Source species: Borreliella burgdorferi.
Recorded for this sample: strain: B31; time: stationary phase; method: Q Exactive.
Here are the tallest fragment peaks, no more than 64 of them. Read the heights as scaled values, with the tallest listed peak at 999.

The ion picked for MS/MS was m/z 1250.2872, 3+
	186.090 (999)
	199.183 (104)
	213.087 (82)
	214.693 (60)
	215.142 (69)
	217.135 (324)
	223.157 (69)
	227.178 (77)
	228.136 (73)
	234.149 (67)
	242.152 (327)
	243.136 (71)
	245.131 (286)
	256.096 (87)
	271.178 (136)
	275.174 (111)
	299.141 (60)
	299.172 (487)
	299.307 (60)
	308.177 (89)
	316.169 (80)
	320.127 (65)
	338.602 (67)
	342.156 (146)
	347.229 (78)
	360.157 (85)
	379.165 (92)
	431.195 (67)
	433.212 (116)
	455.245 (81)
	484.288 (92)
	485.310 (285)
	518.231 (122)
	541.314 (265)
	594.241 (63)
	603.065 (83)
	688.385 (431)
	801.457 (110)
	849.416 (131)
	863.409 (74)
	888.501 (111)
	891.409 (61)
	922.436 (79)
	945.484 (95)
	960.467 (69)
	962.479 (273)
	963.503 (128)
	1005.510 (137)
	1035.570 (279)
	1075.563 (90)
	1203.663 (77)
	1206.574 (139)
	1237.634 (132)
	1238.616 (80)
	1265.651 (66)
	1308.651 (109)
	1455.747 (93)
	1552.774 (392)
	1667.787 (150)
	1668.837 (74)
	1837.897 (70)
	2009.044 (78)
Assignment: none found
Observed mass: 3747.840 Da